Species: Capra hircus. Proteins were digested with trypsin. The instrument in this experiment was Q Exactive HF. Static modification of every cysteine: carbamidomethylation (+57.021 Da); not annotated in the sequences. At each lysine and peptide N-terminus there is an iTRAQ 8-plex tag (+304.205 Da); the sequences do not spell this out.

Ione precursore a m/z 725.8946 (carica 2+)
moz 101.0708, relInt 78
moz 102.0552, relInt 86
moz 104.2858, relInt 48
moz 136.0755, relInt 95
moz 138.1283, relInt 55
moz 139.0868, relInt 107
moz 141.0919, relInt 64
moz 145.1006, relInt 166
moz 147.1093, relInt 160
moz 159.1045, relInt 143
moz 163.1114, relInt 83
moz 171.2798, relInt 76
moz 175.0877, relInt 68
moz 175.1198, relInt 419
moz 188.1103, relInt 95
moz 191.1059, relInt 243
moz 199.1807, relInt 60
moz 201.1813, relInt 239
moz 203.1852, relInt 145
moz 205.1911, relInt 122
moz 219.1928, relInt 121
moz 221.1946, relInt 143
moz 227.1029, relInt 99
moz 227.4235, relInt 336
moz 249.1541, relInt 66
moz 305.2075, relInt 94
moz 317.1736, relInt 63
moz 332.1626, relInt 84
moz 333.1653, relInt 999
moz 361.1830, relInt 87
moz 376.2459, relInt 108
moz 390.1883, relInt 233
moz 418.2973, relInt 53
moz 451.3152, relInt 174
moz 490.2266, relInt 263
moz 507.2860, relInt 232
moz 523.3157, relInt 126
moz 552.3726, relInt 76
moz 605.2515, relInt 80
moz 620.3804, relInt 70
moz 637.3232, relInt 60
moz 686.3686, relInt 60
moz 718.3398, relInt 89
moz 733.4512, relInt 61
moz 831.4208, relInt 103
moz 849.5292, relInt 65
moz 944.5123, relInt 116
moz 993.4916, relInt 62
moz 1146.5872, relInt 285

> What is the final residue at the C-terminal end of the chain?
It is arginine (R).

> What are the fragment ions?
175.12 [y1], 361.18 [y3], 490.23 [y4], 605.25 [y5], 718.34 [y6], 831.42 [y7], 944.51 [y8], 507.29 [b1], 620.38 [b2], 733.45 [b3], 102.06 [Imm-E]

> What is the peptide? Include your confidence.
W(ox)LILDEADR
Confidence in the match: very likely, 90%

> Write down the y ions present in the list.
y1, y3, y4, y5, y6, y7 and y8.

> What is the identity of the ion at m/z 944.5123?
Ion: y8. m/z: 944.5123. Corresponds to the last 8 residues (LILDEADR), charge 1+.